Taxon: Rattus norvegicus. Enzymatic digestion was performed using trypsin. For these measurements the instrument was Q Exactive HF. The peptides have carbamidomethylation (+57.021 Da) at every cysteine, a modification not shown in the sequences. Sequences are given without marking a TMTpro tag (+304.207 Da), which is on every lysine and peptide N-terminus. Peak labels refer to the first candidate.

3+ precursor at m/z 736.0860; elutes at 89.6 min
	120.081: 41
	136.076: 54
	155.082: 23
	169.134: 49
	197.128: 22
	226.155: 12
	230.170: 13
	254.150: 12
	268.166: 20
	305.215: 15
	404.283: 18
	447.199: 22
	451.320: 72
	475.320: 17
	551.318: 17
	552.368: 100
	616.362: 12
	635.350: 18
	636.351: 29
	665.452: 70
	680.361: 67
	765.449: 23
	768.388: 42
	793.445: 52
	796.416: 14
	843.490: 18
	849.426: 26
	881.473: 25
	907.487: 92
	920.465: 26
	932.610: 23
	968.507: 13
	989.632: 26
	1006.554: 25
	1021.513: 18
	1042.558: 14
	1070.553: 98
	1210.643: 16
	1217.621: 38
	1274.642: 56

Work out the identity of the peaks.
y1 +K at 451.320; y2 +T at 552.368; y3 +L at 665.452; y6 +PVA at 932.610; y7 +G at 989.632; b1 +V at 404.283; b2 +M(ox) at 551.318; b3 +E at 680.361; b4 +I at 793.445; b5 +N at 907.487; b6 +Y at 1070.553; b7 +F at 1217.621; b8 +G at 1274.642; b3-CH4SO at 616.362; b5-CH4SO at 843.490; b6-CH4SO at 1006.554; b8-CH4SO at 1210.643; a4 at 765.449; a6 at 1042.558; int(GP) at 155.082; int(PV-CO) at 169.134; int(PV) at 197.128; int(GPV) at 254.150; int(PVA) at 268.166; imm F at 120.081; imm Y at 136.076; intact tag at 305.215

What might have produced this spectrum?
VM(ox)EINYFGPVALTK
ID confidence: 0.99

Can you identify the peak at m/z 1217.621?
The peak at m/z 1217.621 belongs to b7, i.e. the first 7 residues (VMEINYF), charge 1+.